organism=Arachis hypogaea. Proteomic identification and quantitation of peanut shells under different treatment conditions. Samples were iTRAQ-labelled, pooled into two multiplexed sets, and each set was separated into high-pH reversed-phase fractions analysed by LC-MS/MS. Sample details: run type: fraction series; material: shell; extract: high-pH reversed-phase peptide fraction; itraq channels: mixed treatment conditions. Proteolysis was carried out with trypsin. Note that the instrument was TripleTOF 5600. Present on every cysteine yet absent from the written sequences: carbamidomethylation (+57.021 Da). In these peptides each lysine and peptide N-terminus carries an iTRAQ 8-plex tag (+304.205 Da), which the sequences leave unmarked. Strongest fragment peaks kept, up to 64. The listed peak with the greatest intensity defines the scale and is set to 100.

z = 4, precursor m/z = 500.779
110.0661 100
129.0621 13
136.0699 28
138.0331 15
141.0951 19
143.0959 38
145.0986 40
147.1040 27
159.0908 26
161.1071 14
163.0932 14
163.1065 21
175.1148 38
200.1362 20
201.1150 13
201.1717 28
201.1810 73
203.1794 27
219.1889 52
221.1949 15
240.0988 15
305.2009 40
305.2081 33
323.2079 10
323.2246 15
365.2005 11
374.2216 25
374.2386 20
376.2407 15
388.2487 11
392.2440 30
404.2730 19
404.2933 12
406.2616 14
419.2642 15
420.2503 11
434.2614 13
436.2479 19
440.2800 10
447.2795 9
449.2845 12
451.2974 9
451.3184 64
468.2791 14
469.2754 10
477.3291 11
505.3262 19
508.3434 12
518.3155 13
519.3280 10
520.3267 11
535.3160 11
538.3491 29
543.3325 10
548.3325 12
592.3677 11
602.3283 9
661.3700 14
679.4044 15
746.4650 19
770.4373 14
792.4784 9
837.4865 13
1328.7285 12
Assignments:
* 451.3184 = y1
* 538.3491 = y2
* 837.4865 = y5
* 661.3700 = y9++
* 392.2440 = b1
* 505.3262 = b2
* 592.3677 = b3
* 679.4044 = b4
* 792.4784 = b5
* 477.3291 = a2
Proposed sequence: SLSSLEQNEGLSK (prob. 0.99)
PTMs: only the fixed ones | Chemical formula: C71[13C]14H146N22[15N]2O30 | Explained intensity: 16% | Bonds covered: 8 of 12 | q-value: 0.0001 | Protein: DUF1990 domain-containing protein (Ahy_A01g003910, A0A445EUP0) | Protein positions: 37-49